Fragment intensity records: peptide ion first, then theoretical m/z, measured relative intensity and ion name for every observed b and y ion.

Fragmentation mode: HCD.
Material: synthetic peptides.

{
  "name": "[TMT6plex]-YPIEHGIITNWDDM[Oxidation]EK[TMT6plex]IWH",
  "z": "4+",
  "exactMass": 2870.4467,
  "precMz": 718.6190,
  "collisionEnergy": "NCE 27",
  "peak_mz": [156.077, 342.156, 393.234, 406.753, 435.240, 455.240, 463.750, 520.292, 544.792, 576.834, 602.305, 603.370, 627.358, 659.819, 684.380, 714.021, 732.413, 752.858, 777.419, 806.412, 809.880, 834.933, 844.107, 860.404, 869.472, 892.446, 906.133, 916.946, 973.488, 1001.998, 1039.577, 1152.661],
  "intensity": [742, 297, 81, 54, 554, 54, 999, 607, 81, 351, 162, 122, 81, 67, 203, 162, 580, 67, 54, 189, 122, 149, 391, 324, 67, 149, 203, 378, 122, 216, 40, 40],
  "ion": ["y1", "y2", "b1", "y4^2", "b5^2", "y3", "b6^2", "b7^2", "y6^2", "b8^2", "y7^2", "b3", "b9^2", "y8^2", "b10^2", "y15^3", "b4", "y9^2", "b11^2", "b16^3", "y10^2", "b12^2", "b17^3", "y11^2", "b5", "b13^2", "b18^3", "y12^2", "y13^2", "y14^2", "b7", "b8"]
}

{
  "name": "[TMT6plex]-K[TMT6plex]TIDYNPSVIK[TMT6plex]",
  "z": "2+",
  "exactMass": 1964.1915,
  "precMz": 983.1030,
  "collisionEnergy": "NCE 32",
  "peak_mz": [376.276, 489.360, 587.428, 588.428, 597.350, 688.476, 689.393, 689.893, 738.927, 772.513, 795.469, 801.560, 886.556, 916.587, 1049.619, 1079.650, 1164.646, 1193.693, 1277.730, 1377.778, 1378.778, 1476.846, 1589.930],
  "intensity": [959, 549, 430, 150, 150, 130, 240, 110, 220, 579, 110, 100, 160, 999, 619, 170, 120, 539, 60, 100, 200, 170, 170],
  "ion": ["y1", "y2", "b1", "y3", "b6^2", "b2", "b8^2", "y10^2", "b9^2", "y5", "b10^2", "b3", "y6", "b4", "y7", "b5", "y8", "b6", "y9", "b8", "y10", "b9", "b10"]
}

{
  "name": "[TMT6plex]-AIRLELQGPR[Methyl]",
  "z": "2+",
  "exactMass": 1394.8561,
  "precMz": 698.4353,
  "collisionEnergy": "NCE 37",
  "peak_mz": [189.135, 286.187, 301.207, 343.209, 406.763, 414.291, 471.267, 491.793, 527.335, 548.335, 555.845, 570.393, 584.352, 604.372, 713.394, 812.519, 826.478, 925.603, 1053.662, 1110.683, 1207.736],
  "intensity": [999, 220, 599, 250, 180, 370, 150, 120, 280, 170, 400, 340, 779, 180, 150, 589, 390, 150, 400, 370, 270],
  "ion": ["y1", "y2", "b1", "y3", "b5^2", "b2", "y4", "y8^2", "b7^2", "y9^2", "b8^2", "b3", "y5", "b9^2", "y6", "b5", "y7", "b6", "b7", "b8", "b9"]
}

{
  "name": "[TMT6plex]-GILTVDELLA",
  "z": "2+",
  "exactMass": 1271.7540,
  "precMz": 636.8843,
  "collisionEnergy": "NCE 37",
  "peak_mz": [203.139, 287.192, 400.276, 513.360, 614.407, 713.476, 828.503, 957.545, 1070.630],
  "intensity": [110, 20, 80, 200, 320, 190, 649, 999, 170],
  "ion": ["y2", "b1", "b2", "b3", "b4", "b5", "b6", "b7", "b8"]
}

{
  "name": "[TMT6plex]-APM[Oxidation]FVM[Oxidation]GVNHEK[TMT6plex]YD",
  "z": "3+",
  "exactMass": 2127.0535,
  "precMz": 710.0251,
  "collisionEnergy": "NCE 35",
  "peak_mz": [301.207, 398.260, 460.737, 517.759, 545.295, 567.293, 595.804, 654.366, 669.321, 673.333, 692.364, 718.856, 737.855, 783.409, 791.432, 914.434, 920.468, 938.468, 995.489, 1034.510, 1094.558, 1133.579, 1190.600, 1208.600, 1337.636],
  "intensity": [999, 50, 729, 360, 490, 90, 260, 899, 70, 60, 589, 40, 30, 839, 270, 60, 440, 20, 80, 460, 30, 50, 160, 30, 50],
  "ion": ["b1", "b2", "y5^2", "y6^2", "b3", "y7^2", "y8^2", "y3", "y9^2", "b10^2", "b4", "y10^2", "b11^2", "y4", "b5", "y13^2", "y5", "b6", "b7", "y6", "b8", "y7", "y8", "b9", "y9"]
}

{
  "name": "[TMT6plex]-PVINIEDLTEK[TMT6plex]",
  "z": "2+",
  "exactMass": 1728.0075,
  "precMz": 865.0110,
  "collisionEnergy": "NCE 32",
  "peak_mz": [327.223, 376.276, 426.291, 505.318, 539.375, 606.366, 653.418, 719.450, 766.502, 834.477, 895.545, 963.520, 1010.572, 1076.604, 1123.656, 1190.647, 1224.704, 1303.731, 1353.746, 1402.799],
  "intensity": [30, 759, 979, 290, 849, 370, 599, 999, 420, 380, 300, 460, 829, 260, 210, 639, 120, 400, 190, 90],
  "ion": ["b1", "y1", "b2", "y2", "b3", "y3", "b4", "y4", "b5", "y5", "b6", "y6", "b7", "y7", "b8", "y8", "b9", "y9", "b10", "y10"]
}

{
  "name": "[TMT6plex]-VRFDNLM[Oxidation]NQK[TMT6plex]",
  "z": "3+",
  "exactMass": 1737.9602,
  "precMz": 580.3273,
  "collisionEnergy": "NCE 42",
  "peak_mz": [243.174, 316.708, 329.239, 374.221, 376.276, 431.243, 485.340, 487.785, 504.334, 561.302, 618.377, 632.408, 682.353, 747.435, 765.413, 861.478, 878.497, 974.562, 1363.699],
  "intensity": [100, 20, 80, 999, 410, 290, 20, 130, 220, 20, 270, 20, 10, 120, 20, 120, 10, 40, 30],
  "ion": ["b2^2", "b3^2", "b1", "b4^2", "y1", "b5^2", "b2", "b6^2", "y2", "b7^2", "y3", "b3", "b9^2", "b4", "y4", "b5", "y5", "b6", "b9"]
}